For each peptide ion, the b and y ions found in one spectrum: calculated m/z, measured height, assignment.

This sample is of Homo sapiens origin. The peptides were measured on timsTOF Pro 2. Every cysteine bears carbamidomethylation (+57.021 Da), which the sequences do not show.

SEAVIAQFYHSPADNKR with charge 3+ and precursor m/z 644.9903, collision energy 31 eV
773.892 100 (y13 2+), 858.944 80 (y15 2+), 823.426 66 (y14 2+),
681.831 55 (y11 2+), 717.350 51 (y12 2+), 288.119 49 (b3),
544.268 48 (y9 2+), 462.736 48 (y8 2+), 700.374 45 (y6),
387.187 44 (b4), 787.406 44 (y7), 417.257 38 (y3),
1087.528 33 (y9), 500.271 32 (b5), 617.802 31 (y10 2+),
217.082 26 (b2), 1362.655 26 (y11), 701.344 26 (b13 2+),
1234.596 23 (y10), 924.465 10 (y8)

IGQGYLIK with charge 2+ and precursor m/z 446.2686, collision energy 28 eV
778.446 100 (y7), 593.366 37 (y5), 721.424 22 (y6),
260.197 19 (y2), 519.256 15 (b5), 373.281 14 (y3),
536.344 12 (y4), 632.340 5 (b6), 356.193 4 (b4),
299.171 4 (b3), 745.424 3 (b7)

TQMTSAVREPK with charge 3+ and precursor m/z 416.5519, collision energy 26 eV
350.211 100 (y6 2+), 509.771 97 (y9 2+), 628.378 97 (y5),
444.251 94 (y8 2+), 699.415 65 (y6), 786.447 53 (y7),
529.309 41 (y4), 887.495 23 (y8), 719.339 16 (b7)

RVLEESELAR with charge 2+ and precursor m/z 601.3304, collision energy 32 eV
833.400 100 (y7), 704.357 87 (y6), 843.421 78 (b7),
498.303 70 (b4), 575.315 65 (y5), 956.505 64 (b8),
627.346 50 (b5), 359.240 35 (y3), 946.484 26 (y8),
1045.552 16 (y9), 1027.542 10 (b9), 714.378 10 (b6)

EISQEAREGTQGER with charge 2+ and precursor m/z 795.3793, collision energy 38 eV
590.289 100 (y5), 1229.576 97 (b11), 647.311 91 (y6),
776.353 88 (y7), 489.242 67 (y4), 814.405 62 (b7),
361.183 56 (y3), 458.225 52 (b4), 1000.469 44 (b9),
1101.517 44 (b10), 587.267 33 (b5), 1286.597 20 (b12)

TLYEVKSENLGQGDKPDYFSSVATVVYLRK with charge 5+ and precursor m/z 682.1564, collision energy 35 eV
678.430 100 (y5), 685.396 58 (y12 2+), 439.777 47 (y7 2+),
1048.651 33 (y9), 416.298 32 (y3), 1135.683 32 (y10),
767.873 29 (b14 2+), 878.546 27 (y7), 949.583 26 (y8),
606.313 22 (b5), 1064.526 20 (b9), 303.214 19 (y2),
872.967 18 (y15 2+), 1222.715 17 (y11), 777.498 16 (y6),
579.361 14 (y4)

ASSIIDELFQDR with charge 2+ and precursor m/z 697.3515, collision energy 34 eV
922.427 100 (y7), 1035.510 71 (y8), 565.273 59 (y4),
807.400 52 (y6), 1148.595 48 (y9), 587.304 48 (b6),
1104.557 38 (b10), 716.346 35 (b7), 829.430 32 (b8),
678.357 31 (y5), 359.193 30 (b4), 472.277 27 (b5),
976.499 25 (b9), 1235.627 20 (y10), 418.204 12 (y3)

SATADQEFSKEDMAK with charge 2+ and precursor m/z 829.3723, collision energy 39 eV
808.387 100 (y7), 593.260 80 (y5), 260.124 72 (b3),
703.289 71 (b7), 1084.498 70 (y9), 955.455 68 (y8),
464.217 62 (y4), 937.390 61 (b9), 721.355 53 (y6),
1398.621 53 (y12), 1065.485 39 (b10), 331.161 38 (b4),
574.247 38 (b6), 349.190 37 (y3), 1327.583 36 (y11),
1212.557 35 (y10), 1194.527 32 (b11), 446.188 31 (b5),
850.358 29 (b8), 1309.554 17 (b12)

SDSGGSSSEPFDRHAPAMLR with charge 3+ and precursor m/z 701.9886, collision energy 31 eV
951.450 100 (y18 2+), 807.396 75 (y14 2+), 879.423 59 (y16 2+),
907.934 57 (y17 2+), 587.333 43 (y5), 655.843 36 (y11 2+),
763.880 36 (y13 2+), 850.912 34 (y15 2+), 347.120 27 (b4),
720.364 25 (y12 2+), 290.098 22 (b3), 658.370 21 (y6),
294.170 19 (y5 2+), 491.173 19 (b6), 404.141 17 (b5),
759.316 17 (b15 2+), 476.269 15 (y8 2+), 607.317 14 (y10 2+),
533.782 14 (y9 2+), 1153.428 14 (b12), 665.237 13 (b8),
795.429 13 (y7), 655.268 12 (b13 2+), 794.280 12 (b9),
965.423 10 (b19 2+), 490.281 10 (y4), 578.205 10 (b7),
723.798 10 (b14 2+), 807.843 10 (b16 2+), 951.531 9 (y8),
1008.963 7 (y19 2+)

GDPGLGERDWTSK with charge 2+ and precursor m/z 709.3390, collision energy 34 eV
521.272 100 (y4), 897.406 100 (b9), 636.299 84 (y5),
921.442 47 (y7), 1148.569 43 (y10), 978.464 39 (y8),
1271.565 12 (b12)

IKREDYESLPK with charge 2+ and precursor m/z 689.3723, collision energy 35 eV
642.357 100 (b5), 805.420 97 (b6), 1134.579 78 (b9),
244.166 64 (y2), 934.463 52 (b7), 1136.558 20 (y9),
1021.495 18 (b8)